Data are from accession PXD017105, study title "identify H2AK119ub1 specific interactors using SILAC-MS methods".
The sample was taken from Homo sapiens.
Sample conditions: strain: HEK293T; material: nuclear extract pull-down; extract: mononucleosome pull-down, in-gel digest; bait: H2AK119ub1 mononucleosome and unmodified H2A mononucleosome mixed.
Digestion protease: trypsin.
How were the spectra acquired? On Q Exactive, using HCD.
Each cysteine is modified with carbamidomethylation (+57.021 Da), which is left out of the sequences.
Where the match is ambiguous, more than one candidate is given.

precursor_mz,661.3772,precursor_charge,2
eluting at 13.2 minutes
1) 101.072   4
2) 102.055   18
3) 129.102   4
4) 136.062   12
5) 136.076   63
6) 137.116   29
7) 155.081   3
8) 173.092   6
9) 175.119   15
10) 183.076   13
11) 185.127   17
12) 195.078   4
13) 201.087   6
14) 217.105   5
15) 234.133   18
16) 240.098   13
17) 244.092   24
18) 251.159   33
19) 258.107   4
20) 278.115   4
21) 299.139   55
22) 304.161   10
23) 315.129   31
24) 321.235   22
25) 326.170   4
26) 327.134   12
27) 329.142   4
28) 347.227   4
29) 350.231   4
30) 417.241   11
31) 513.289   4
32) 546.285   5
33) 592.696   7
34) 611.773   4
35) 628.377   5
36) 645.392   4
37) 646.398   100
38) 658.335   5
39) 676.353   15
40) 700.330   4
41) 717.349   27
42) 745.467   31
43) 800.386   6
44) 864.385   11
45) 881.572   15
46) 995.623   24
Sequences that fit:
* YYNK[Label:13C(6)15N(2)]VPVEK[Label:13C(6)15N(2)]R[Label:13C(6)15N(4)] - confident
PTMs: a heavy SILAC label on K4, a heavy SILAC label on K9 and a heavy SILAC label on R10
Error: -0.1 ppm
Share of listed intensity explained: 58%
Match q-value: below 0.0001
Residues the ladder does not order: P6-E8
Marked peaks: y1 at 185.127, y2 at 321.235, y5 at 646.398, y6 at 745.467, y7 at 881.572, y8 at 995.623, b2 at 327.134, b5 at 676.353, a2 at 299.139, NK[Label:13C(6)15N(2)] internal at 251.159, YN internal at 278.115, PVE internal at 326.170, YNK[Label:13C(6)15N(2)]V internal at 513.289, immonium E at 102.055, immonium Y at 136.076